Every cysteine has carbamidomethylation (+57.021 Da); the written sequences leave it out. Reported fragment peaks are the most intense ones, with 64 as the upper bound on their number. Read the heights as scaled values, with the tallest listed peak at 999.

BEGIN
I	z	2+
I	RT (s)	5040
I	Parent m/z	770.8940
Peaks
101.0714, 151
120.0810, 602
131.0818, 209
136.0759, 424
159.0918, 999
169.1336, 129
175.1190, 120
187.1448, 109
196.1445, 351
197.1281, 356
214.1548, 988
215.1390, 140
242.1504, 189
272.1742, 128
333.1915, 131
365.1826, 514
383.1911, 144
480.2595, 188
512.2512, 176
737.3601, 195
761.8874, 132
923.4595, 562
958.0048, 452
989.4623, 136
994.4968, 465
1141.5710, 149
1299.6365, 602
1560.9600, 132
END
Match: QIGTFASVEQFWK
P(correct): 0.99
Mods: none
Molecular formula: C73H105N17O20
Monoisotopic mass: 1539.7722 Da
Share of listed intensity explained: 62%
Bonds covered: 7 of 12
Protein: Eukaryotic translation initiation factor 4E type 2 (Eif4e2, Q8BMB3)
Species: Mus musculus
Precursor neutral mass: 1539.773 Da
Stretches of unproven order: Q1-I2, G3-T4, S7-V8, E9-Q10, W12-K13
Identified fragments:
a1+	101.0714
Imm-F	120.0810
Imm-W	159.0918
a2+	214.1548
b2+	242.1504
y2+	333.1915
b4-NH3+	383.1911
y3+	480.2595
y5+	737.3601
prec-H2O++	761.8874
y7+	923.4595
y8+	994.4968
y9+	1141.5710
y11+	1299.6365

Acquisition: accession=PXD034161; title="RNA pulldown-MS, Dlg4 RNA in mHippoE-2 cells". Organism: Mus musculus. The sample: strain: mHippoE-2; material: hippocampal cell line lysate; extract: RNA pulldown, streptavidin-agarose, biotin elution. The protein sample was treated with trypsin for digestion. Data acquired on Q Exactive HF.